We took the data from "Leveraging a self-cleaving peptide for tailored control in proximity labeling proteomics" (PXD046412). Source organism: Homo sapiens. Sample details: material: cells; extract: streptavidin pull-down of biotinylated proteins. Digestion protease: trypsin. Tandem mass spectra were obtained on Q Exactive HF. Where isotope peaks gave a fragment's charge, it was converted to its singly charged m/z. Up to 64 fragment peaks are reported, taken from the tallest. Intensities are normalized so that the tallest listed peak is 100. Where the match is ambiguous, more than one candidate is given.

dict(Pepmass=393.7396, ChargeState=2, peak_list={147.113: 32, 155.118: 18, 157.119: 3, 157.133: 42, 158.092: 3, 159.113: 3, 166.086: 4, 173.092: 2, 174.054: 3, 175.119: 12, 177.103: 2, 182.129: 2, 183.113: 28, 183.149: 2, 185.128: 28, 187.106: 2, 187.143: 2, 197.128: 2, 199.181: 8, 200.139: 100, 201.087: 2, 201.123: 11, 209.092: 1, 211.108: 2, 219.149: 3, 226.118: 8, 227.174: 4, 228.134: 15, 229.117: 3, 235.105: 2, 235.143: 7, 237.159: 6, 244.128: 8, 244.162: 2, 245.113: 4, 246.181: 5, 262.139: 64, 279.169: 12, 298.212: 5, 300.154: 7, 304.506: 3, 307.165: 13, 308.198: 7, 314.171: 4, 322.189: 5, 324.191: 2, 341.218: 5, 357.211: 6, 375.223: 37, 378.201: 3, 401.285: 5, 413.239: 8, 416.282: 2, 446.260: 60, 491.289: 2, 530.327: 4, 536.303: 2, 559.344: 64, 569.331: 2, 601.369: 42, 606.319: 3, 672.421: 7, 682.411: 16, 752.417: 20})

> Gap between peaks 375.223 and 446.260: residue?
The spacing comes out at 71.037. That corresponds to alanine (A), residue mass 71.037.

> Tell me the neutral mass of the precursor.
785.465 Da, from (m/z − 1.00728) × 2.

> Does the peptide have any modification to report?
No, nothing to report.

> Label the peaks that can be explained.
[(200.139, "a2+"), (262.139, "y2+"), (559.344, "y5+"), (446.260, "y4+"), (157.133, "int. LA-CO"), (375.223, "y3+"), (147.113, "y1+"), (185.128, "int. LA"), (228.134, "b2+"), (201.123, "int. LD-CO"), (244.128, "y2-H2O+"), (199.181, "int. LL-CO"), (413.239, "int. LALD"), (300.154, "int. ALD"), (672.421, "y6+"), (357.211, "y3-H2O+"), (341.218, "b3+"), (298.212, "int. LLA"), (245.113, "y2-NH3+"), (227.174, "int. LL"), (229.117, "int. LD"), (324.191, "b3-NH3+"), (211.108, "b2-NH3+")]

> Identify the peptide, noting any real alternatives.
{"NLLALDK": "99%"}